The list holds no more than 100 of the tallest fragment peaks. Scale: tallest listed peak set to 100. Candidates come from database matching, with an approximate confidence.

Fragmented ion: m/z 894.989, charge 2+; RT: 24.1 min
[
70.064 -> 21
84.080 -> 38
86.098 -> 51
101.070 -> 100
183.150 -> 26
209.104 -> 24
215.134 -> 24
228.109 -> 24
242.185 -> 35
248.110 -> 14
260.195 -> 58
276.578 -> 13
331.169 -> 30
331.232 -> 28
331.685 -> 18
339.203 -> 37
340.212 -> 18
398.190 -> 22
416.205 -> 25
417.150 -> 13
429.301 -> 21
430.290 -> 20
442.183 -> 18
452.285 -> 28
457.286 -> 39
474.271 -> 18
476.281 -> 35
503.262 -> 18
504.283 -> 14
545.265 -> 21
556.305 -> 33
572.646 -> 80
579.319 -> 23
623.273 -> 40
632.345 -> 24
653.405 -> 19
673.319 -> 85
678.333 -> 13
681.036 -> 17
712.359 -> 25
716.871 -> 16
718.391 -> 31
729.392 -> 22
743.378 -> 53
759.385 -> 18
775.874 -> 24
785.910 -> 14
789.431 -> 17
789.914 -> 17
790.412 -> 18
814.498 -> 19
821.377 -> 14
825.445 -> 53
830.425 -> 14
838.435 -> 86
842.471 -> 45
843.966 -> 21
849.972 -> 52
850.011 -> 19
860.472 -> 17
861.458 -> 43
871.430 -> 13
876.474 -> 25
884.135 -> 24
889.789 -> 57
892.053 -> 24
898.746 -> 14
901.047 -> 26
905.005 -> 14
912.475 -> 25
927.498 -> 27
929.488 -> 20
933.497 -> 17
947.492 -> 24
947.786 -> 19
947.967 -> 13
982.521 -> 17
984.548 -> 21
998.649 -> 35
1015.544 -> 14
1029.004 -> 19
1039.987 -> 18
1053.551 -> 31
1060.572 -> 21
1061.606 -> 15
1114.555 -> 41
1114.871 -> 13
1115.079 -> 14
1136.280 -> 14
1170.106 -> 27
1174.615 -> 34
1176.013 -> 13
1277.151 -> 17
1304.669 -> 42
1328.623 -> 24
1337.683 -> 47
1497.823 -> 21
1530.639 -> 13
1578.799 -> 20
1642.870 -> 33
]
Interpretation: IPQLYNLSAAC(+57.02)NIAIK
P(correct): 0.99
PTMs: carbamidomethylation on C11; Calculated monoisotopic mass: 1787.9604 Da; Intensity explained: 40%; Bond coverage: 13 of 15; Precursor neutral mass: 1787.963 Da
Peak assignments: 260.195 [y2+], 331.232 [y3+], 718.391 [y6+], 789.431 [y7+], 860.472 [y8+], 947.492 [y9+], 1060.572 [y10+], 1174.615 [y11+], 1337.683 [y12+], 1578.799 [y14+], 789.914 [y14++], 838.435 [y15++], 339.203 [b3+], 452.285 [b4+], 729.392 [b6+], 842.471 [b7+], 1642.870 [b15+], 242.185 [y2-H2O+], 929.488 [y9-H2O+], 716.871 [y13-H2O++], 712.359 [b6-NH3+], 825.445 [b7-NH3+], 912.475 [b8-NH3+], 982.521 [b9-H2O+], 1053.551 [b10-H2O+], 1328.623 [b12-NH3+], 183.150 [a2+], 417.150 [internal AAC(+57.02)N], 504.283 [internal LYNL], 70.064 [immonium P], 84.080 [immonium K-NH3], 86.098 [immonium L/I], 101.070 [immonium Q], 790.412 [y14++ M+1]

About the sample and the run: Peptides were generated by digestion with trypsin. Fragmentation | CID.